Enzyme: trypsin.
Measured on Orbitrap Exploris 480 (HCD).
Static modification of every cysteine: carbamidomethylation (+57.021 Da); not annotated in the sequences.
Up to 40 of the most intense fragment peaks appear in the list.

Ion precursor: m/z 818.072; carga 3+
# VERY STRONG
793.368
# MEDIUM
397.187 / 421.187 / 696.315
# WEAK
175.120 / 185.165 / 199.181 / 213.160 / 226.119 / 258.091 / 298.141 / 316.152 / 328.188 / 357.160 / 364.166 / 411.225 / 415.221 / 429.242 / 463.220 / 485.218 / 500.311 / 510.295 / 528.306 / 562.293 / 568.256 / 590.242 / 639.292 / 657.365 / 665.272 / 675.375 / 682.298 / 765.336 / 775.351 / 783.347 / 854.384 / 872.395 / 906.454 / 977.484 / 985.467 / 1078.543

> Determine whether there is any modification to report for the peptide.
No modifications to list.

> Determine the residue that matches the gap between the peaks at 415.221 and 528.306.
The two peaks differ by 113.085; this matches leucine or isoleucine (L/I), residue mass 113.084.

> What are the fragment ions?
{"a2": 185.17, "b2": 213.16, "internal PGA": 226.12, "internal PC": 258.09, "internal LDS-H2O": 298.14, "internal LDS": 316.15, "b3": 328.19, "internal PCV": 357.16, "y3": 364.17, "y8++": 397.19, "b4": 415.22, "y4": 421.19, "internal DSLF": 463.22, "internal PCVQ": 485.22, "a5": 500.31, "b5-H2O": 510.30, "b5": 528.31, "y5": 568.26, "internal PGAFGC": 590.24, "y6": 639.29, "b6-H2O": 657.37, "b6": 675.38, "y7": 696.32, "y8": 793.37, "y9": 906.45, "y10": 977.48, "y11": 1078.54}

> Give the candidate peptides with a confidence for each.
  VLDSLFPCVQGGTTAIPGAFGCGK (0.99)

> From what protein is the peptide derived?
H(+)-transporting two-sector ATPase (100037424, A1E9B3), residues 233 to 256.